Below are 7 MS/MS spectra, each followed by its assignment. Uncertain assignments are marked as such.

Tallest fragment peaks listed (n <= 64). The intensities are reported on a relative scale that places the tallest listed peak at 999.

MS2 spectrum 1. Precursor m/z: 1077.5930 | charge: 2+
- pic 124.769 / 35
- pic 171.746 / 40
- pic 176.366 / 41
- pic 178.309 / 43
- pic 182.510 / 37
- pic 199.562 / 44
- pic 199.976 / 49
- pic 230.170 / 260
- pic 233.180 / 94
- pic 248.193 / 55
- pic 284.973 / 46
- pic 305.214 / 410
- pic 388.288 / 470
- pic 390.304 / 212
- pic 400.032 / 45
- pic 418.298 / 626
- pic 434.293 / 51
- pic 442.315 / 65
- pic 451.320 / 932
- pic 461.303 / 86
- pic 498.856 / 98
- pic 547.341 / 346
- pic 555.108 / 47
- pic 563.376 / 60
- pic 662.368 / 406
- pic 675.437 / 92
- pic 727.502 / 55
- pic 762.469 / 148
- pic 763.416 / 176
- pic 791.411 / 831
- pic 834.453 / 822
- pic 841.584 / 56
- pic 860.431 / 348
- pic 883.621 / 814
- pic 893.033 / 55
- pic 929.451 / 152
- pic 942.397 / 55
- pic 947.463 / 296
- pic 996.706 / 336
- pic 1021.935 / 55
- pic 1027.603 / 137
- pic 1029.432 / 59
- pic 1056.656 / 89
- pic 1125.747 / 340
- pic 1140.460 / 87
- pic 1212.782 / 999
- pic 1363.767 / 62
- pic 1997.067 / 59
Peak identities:
m/z 451.320: y1+
m/z 883.621: y2+
m/z 996.706: y3+
m/z 1125.747: y4+
m/z 1212.782: y5+
m/z 1363.767: y6+
m/z 418.298: b1+
m/z 547.341: b2+
m/z 662.368: b3+
m/z 791.411: b4+
m/z 942.397: b5+
m/z 1029.432: b6+
m/z 434.293: y1-NH3+
m/z 860.431: y9-NH3++
m/z 1140.460: b7-H2O+
m/z 390.304: a1+
m/z 763.416: a4+
m/z 675.437: ELK[+304.2071] internal
m/z 762.469: SELK[+304.2071] internal
m/z 305.214: tag ion
Candidates, best first:
1. [+304.2071]-LEDEC[+47.9847]SELK[+304.2071]K[+304.2071] (0.40)
Observed mass: 2153.171 Da

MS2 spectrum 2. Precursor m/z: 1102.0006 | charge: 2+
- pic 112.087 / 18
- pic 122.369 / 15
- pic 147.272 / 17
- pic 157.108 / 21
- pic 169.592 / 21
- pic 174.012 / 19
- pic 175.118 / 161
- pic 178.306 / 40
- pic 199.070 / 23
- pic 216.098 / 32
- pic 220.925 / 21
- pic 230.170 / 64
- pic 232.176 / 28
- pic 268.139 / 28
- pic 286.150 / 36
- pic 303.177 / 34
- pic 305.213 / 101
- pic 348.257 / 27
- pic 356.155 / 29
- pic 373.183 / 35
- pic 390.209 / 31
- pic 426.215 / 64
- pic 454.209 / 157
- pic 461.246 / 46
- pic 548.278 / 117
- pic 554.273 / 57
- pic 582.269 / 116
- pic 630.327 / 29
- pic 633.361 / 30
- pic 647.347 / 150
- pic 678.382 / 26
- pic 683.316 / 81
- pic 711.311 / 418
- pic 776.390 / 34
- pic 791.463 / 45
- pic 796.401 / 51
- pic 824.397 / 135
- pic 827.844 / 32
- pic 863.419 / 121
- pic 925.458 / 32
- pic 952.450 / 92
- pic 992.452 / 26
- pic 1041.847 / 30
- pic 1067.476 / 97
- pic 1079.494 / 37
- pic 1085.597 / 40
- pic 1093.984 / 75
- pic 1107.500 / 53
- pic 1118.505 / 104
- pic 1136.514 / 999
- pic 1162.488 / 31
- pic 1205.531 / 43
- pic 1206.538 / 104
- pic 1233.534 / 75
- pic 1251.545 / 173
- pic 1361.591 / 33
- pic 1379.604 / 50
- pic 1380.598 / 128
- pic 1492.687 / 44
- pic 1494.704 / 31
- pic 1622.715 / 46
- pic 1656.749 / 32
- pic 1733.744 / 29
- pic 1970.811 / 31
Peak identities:
m/z 175.118: y1+
m/z 303.177: y2+
m/z 390.209: y3+
m/z 461.246: y4+
m/z 548.278: y5+
m/z 647.347: y6+
m/z 776.390: y7+
m/z 863.419: y8+
m/z 992.452: y9+
m/z 1079.494: y10+
m/z 1136.514: y11+
m/z 1251.545: y12+
m/z 1379.604: y13+
m/z 1492.687: y14+
m/z 454.209: b1+
m/z 582.269: b2+
m/z 711.311: b3+
m/z 824.397: b4+
m/z 952.450: b5+
m/z 1067.476: b6+
m/z 157.108: y1-H2O+
m/z 286.150: y2-NH3+
m/z 373.183: y3-NH3+
m/z 630.327: y6-NH3+
m/z 1118.505: y11-H2O+
m/z 1233.534: y12-H2O+
m/z 1361.591: y13-H2O+
m/z 426.215: a1+
m/z 554.273: a2+
m/z 683.316: a3+
m/z 796.401: a4+
m/z 216.098: SQ internal
m/z 112.087: immonium R-NH3
m/z 305.213: tag ion
Candidates, best first:
1. [+304.2071]-C[+45.9877]QEIQN[+0.9840]GSESEVSASQR (0.90)
Observed mass: 2201.987 Da

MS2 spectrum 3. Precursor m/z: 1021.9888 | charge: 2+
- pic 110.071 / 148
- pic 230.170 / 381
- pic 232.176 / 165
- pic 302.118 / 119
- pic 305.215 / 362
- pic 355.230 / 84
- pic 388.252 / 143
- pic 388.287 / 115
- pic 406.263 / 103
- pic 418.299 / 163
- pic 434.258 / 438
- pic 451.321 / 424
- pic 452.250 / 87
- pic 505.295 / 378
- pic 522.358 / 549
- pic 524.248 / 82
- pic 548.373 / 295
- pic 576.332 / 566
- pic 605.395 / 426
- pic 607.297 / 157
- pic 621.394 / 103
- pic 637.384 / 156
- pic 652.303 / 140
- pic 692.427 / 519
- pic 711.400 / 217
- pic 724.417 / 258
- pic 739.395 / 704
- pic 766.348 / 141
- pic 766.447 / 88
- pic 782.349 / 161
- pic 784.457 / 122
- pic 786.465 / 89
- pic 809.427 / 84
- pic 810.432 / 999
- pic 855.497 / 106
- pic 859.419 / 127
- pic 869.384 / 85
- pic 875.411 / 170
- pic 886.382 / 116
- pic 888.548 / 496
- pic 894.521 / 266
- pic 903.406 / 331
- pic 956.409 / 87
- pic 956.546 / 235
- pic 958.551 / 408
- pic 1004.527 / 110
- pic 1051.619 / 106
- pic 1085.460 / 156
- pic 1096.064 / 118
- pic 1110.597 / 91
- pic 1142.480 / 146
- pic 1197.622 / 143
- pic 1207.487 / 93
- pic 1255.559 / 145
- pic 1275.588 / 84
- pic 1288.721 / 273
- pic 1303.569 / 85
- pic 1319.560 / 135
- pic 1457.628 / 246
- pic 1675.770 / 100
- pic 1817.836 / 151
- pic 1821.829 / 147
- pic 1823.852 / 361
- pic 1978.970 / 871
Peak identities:
m/z 451.321: y1+
m/z 522.358: y2+
m/z 637.384: y3+
m/z 724.417: y4+
m/z 894.521: y6+
m/z 1110.597: y8+
m/z 1197.622: y9+
m/z 452.250: b1+
m/z 1319.560: b10+
m/z 782.349: b5-CH4SO+
m/z 869.384: b6-CH4SO+
m/z 956.409: b7-CH4SO+
m/z 1085.460: b8-CH4SO+
m/z 1142.480: b9-CH4SO+
m/z 1255.559: b10-CH4SO+
m/z 1457.628: b12-CH4SO+
m/z 305.215: tag ion
Candidates, best first:
1. [+304.2071]-M[+15.9949]GSC[+45.9877]TSSEGLSDAK[+304.2071] (0.90)
Observed mass: 2041.963 Da

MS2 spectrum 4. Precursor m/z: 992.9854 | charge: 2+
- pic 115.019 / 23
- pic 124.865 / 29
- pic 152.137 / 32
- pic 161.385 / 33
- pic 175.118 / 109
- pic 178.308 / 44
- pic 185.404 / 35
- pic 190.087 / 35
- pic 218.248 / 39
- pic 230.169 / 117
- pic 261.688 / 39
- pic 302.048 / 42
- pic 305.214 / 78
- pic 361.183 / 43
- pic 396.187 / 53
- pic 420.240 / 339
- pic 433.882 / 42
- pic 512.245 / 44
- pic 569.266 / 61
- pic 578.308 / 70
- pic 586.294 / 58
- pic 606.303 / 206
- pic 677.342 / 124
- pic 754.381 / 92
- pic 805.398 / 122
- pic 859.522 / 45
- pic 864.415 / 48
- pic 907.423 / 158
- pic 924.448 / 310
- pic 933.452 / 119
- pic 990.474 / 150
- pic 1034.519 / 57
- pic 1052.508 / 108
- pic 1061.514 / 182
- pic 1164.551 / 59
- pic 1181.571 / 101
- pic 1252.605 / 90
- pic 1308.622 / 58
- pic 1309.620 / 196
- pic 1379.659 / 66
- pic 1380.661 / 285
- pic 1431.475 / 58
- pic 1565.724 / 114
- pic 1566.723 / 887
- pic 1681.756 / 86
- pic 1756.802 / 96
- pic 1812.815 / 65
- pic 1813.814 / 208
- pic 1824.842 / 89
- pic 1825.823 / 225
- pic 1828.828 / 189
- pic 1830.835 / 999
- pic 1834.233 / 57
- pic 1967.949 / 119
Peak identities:
m/z 175.118: y1+
m/z 361.183: y3+
m/z 586.294: y6+
m/z 754.381: y8+
m/z 924.448: y10+
m/z 1052.508: y12+
m/z 1308.622: y15+
m/z 1379.659: y16+
m/z 1565.724: y18+
m/z 420.240: b1+
m/z 606.303: b3+
m/z 677.342: b4+
m/z 805.398: b6+
m/z 933.452: b7+
m/z 990.474: b8+
m/z 1061.514: b9+
m/z 512.245: y5-NH3+
m/z 569.266: y6-NH3+
m/z 907.423: y10-NH3+
m/z 578.308: a3+
m/z 396.187: P[Oxidation]GPAG internal
m/z 305.214: tag ion
Candidates, best first:
1. [TMTpro]-DGEAGAQGAP[Oxidation]GPAGPAGER (0.75)
Observed mass: 1983.956 Da

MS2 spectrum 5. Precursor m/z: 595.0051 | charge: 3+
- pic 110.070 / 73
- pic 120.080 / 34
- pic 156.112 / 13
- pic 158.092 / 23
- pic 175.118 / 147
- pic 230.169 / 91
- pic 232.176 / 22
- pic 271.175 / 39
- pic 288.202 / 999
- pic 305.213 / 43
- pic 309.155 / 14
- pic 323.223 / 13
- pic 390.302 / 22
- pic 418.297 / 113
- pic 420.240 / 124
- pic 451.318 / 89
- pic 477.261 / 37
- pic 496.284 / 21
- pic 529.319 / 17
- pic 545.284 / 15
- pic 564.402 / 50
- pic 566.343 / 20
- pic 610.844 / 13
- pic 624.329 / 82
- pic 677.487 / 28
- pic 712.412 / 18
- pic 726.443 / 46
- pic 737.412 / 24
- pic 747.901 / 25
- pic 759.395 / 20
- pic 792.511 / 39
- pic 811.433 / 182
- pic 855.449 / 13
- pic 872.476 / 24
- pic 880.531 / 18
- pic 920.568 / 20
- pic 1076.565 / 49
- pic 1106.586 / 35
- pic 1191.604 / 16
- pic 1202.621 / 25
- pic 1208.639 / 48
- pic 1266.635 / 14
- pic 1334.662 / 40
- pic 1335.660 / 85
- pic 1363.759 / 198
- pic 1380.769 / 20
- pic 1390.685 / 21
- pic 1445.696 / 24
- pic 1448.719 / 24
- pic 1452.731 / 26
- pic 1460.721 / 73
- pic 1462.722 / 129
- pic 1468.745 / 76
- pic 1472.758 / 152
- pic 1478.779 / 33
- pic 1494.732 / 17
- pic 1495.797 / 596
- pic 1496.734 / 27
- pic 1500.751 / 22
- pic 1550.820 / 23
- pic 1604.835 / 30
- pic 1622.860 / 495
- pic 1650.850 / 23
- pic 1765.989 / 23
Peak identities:
m/z 175.118: y1+
m/z 288.202: y2+
m/z 1363.759: y9+
m/z 420.240: b1+
m/z 477.261: b2+
m/z 624.329: b3+
m/z 737.412: b4+
m/z 1380.769: b7+
m/z 1495.797: b8+
m/z 158.092: y1-NH3+
m/z 271.175: y2-NH3+
m/z 1478.779: b8-NH3+
m/z 759.395: D[Dehydrated]K[TMTpro]ND internal
m/z 120.080: immonium F
m/z 305.213: tag ion
Candidates, best first:
1. [TMTpro]-DGFID[Dehydrated]K[TMTpro]NDLR (0.60)
2. [TMTpro]-DGFIDK[TMTpro]ND[Dehydrated]LR (0.25)
The site of the modification is ambiguous.
Observed mass: 1781.993 Da

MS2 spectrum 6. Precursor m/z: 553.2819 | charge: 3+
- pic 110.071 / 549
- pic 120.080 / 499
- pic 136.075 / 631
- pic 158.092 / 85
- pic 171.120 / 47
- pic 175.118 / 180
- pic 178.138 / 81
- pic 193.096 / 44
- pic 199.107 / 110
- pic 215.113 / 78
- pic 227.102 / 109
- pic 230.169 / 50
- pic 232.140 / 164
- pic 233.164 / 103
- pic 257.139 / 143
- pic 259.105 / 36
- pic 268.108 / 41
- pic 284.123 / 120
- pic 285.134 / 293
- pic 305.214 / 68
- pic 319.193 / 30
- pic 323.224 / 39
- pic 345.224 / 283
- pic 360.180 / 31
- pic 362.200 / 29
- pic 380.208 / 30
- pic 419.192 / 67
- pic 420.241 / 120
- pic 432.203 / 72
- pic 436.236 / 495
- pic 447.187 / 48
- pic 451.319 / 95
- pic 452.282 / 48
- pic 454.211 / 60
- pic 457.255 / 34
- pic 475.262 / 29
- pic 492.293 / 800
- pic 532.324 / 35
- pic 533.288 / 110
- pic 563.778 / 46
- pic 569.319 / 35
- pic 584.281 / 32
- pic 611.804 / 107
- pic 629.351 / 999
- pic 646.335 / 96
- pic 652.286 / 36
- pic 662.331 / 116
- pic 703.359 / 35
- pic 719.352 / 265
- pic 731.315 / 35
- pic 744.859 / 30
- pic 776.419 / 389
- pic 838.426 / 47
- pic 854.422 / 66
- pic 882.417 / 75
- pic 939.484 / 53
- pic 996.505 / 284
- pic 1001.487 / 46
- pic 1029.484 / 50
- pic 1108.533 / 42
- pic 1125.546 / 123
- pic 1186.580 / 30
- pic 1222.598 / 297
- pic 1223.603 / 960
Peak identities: none made
Candidates, best first: unassigned
Observed mass: 1656.824 Da

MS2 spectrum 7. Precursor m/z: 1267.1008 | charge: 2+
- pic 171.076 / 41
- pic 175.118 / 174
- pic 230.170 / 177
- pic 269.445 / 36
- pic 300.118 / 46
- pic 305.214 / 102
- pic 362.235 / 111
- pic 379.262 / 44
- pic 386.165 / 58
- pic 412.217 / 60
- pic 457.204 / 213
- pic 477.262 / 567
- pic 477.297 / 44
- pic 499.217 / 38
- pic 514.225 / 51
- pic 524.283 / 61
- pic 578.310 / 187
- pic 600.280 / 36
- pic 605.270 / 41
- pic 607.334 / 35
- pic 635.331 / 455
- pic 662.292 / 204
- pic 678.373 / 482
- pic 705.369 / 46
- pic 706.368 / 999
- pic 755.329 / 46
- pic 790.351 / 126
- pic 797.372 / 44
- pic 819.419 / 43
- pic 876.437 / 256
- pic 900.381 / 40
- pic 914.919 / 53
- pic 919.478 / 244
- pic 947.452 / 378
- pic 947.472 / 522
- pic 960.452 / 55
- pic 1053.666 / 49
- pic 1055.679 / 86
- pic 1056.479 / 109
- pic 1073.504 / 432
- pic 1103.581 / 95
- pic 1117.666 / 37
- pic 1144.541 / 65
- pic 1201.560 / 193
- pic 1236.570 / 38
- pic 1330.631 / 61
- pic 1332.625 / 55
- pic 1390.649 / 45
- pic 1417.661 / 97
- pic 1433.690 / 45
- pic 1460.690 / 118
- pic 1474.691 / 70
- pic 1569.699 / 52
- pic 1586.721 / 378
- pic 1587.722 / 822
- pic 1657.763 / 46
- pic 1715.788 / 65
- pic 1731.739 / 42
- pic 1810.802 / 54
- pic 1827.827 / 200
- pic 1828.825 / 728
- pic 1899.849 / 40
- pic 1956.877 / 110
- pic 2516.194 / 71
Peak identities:
m/z 175.118: y1+
m/z 605.270: y5+
m/z 662.292: y6+
m/z 790.351: y7+
m/z 960.452: y9+
m/z 1073.504: y10+
m/z 1144.541: y11+
m/z 1201.560: y12+
m/z 1586.721: y16+
m/z 1657.763: y17+
m/z 1827.827: y19+
m/z 362.235: b1+
m/z 477.262: b2+
m/z 578.310: b3+
m/z 635.331: b4+
m/z 706.368: b5+
m/z 819.419: b6+
m/z 876.437: b7+
m/z 947.472: b8+
m/z 1332.625: b12+
m/z 1460.690: b14+
m/z 457.204: y4-NH3+
m/z 1056.479: y10-NH3+
m/z 1569.699: y16-NH3+
m/z 1810.802: y19-NH3+
m/z 607.334: a4+
m/z 678.373: a5+
m/z 919.478: a8+
m/z 171.076: P[Oxidation]G internal
m/z 300.118: P[Oxidation]GE internal
m/z 386.165: P[Oxidation]GSQ internal
m/z 412.217: P[Oxidation]GLQ internal
m/z 499.217: P[Oxidation]GAP[Oxidation]GS internal
m/z 514.225: P[Oxidation]GSQGA internal
m/z 600.280: P[Oxidation]GLQGM internal
m/z 305.214: tag ion
Candidates, best first:
1. [TMTpro]-GDTGAP[Oxidation]GAP[Oxidation]GSQGAP[Oxidation]GLQGMP[Oxidation]GER (0.75)
Observed mass: 2532.187 Da

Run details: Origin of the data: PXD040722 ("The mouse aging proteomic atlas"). Material from Mus musculus was analysed. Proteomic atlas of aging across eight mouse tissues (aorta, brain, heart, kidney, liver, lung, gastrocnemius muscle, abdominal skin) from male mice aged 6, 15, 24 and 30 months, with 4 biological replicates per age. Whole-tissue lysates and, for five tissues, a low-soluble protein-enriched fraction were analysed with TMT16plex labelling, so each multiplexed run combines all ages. The enzyme used for digestion was trypsin. Tandem mass spectra were obtained on Orbitrap Fusion Lumos.